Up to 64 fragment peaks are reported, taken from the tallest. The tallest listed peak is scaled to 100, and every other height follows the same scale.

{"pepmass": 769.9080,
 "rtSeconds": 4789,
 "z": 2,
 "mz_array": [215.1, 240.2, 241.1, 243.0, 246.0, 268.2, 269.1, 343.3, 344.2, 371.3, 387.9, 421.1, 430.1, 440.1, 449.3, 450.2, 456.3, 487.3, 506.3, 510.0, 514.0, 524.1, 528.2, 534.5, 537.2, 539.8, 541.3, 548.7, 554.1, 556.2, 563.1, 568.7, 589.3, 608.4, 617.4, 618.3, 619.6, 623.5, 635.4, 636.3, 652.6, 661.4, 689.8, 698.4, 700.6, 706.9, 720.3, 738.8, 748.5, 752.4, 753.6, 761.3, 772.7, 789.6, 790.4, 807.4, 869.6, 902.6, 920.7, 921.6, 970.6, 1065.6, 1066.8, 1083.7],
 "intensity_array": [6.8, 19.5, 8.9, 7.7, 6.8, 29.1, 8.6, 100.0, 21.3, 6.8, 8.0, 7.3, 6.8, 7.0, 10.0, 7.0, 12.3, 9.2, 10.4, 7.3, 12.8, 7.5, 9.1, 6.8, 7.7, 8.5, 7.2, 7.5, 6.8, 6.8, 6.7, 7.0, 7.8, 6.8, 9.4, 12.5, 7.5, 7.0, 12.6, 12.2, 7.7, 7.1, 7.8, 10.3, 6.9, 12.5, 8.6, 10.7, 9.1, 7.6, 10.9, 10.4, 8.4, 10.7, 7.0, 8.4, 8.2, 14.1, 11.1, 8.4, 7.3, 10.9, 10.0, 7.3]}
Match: LTSGFEITAYIPGIG, 0.99
Cleavages seen: 7 of 14
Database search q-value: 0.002
Neutral mass: 1537.801 Da
Order taken from the database: L1-T2, S3-F5, T8-A9, P12-G15
Peak identities: b2 (215.1), y4 (343.3), y5 (456.3), b5 (506.3), b6-H2O (617.4), b6 (635.4), b7 (748.5), b9-H2O (902.6), b9 (920.7), b9 isotope (921.6), b10-H2O (1065.6), b10 (1083.7)

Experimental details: Taxonomy: Arabidopsis thaliana. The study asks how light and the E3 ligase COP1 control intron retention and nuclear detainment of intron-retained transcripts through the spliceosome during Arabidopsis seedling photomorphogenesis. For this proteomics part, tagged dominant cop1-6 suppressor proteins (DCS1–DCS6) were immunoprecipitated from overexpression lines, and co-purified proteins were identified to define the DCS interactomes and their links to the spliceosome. Protein digestion was performed with trypsin. Instrument: Orbitrap Fusion; fragmentation: HCD. Low-resolution MS/MS; allow 0.5 m/z on fragment masses.